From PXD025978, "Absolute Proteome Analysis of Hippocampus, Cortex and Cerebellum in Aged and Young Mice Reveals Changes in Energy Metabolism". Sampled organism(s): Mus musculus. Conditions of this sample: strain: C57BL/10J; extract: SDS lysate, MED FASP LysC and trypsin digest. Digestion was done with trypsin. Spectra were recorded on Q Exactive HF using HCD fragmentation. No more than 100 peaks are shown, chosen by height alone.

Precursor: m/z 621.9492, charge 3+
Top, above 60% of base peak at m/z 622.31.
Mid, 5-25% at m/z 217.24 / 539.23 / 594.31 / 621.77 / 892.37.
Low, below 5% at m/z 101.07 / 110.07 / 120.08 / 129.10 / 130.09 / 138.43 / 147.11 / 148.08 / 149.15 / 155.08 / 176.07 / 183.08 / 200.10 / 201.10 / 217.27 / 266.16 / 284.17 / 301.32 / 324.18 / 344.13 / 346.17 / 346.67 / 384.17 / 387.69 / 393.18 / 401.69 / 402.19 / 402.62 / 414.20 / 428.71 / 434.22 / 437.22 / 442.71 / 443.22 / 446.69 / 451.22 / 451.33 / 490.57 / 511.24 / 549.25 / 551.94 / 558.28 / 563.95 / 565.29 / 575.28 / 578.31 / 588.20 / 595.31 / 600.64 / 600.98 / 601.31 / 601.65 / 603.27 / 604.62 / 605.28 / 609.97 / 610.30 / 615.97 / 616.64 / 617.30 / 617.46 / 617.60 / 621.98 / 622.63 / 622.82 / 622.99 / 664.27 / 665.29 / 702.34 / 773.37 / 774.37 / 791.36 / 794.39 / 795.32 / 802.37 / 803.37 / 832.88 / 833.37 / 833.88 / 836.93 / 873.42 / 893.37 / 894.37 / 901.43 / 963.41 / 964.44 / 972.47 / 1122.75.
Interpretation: AQSCRQQVAPMDDETGK [high, 99%]
Calculated mass: 1862.8251 Da
Intensity explained: 24%
Bond coverage: 9 of 16
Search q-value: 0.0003
Protein: Spectrin alpha chain, non-erythrocytic 1 (Sptan1, P16546)
Protein positions: 953-969
Taxon: Mus musculus
Neutral mass: 1862.826 Da
Marked peaks:
101.07: Imm-Q
129.10: y1-18
130.09: y1-17
147.11: y1
183.08: b2-17
200.10: b2
201.10: b2 M+1
344.13: int(PMD)
393.18: b7-17^2
401.69: b7^2
402.19: b7^2 M+1
434.22: y4
442.71: b8-17^2
446.69: y8^2
451.22: b8^2
549.25: y5
588.20: int(PMDDE)
664.27: y6
774.37: a7
795.32: y7
802.37: b7
803.37: b7 M+1
832.88: y15^2
833.37: y15^2 M+1
833.88: y15^2 M+2
892.37: y8
893.37: y8 M+1
894.37: y8 M+2
901.43: b8
963.41: y9
972.47: b9